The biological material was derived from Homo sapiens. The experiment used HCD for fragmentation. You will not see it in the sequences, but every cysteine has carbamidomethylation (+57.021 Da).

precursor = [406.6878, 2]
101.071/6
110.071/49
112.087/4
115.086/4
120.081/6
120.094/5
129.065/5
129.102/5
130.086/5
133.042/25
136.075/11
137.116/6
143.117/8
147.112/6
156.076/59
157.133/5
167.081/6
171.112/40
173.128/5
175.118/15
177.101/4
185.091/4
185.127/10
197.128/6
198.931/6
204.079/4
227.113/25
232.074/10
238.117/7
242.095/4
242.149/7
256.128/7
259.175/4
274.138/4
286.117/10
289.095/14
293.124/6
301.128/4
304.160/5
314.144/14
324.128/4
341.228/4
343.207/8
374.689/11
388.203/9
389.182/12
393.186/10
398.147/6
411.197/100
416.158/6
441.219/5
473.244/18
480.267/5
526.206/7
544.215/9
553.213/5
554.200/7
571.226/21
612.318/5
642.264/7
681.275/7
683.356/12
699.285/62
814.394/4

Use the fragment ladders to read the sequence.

Neutral mass 811.361 Da (precursor m/z 406.6878, 2+).

Starting from water plus a proton (19.018), the y series reads from the C-terminus:
y1 156.076: +137.058 = H
y2 227.113: +71.037 = A
y3 314.144: +87.031 = S
y4 411.197: +97.053 = P
y5 571.226: +160.029 = C(+57.02)
y6 642.264: +71.038 = A
y7 699.285: +57.021 = G
From the final y ion to the full peptide (MH+): 113.08 = L/I

Here is the b series, read from the N-terminus and starting from a proton (1.007):
b2 171.112: +170.105 = possibly A + V, or G + L/I
b3 242.149: +71.037 = A

The peptide comes out as IGACPSAH, calculated mass 811.365 Da. Telling L from I takes more than these masses.

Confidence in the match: confident
Explained peaks:
y1 156.076
y2 227.113
y3 314.144
y4 411.197
y5 571.226
y5^2 286.117
y6 642.264
y7 699.285
b2 171.112
b3 242.149
y4-H2O 393.186
y5-H2O 553.213
y7-H2O 681.275
a2 143.117
int GA-CO 101.071
int GA 129.065
int PS-H2O 167.081
int PS 185.091
int AC-CO 204.079
int AC 232.074
int PSA-H2O 238.117
int PSA 256.128
int GAC 289.095
int ACPS 416.158
immonium H 110.071
immonium C(cam) 133.042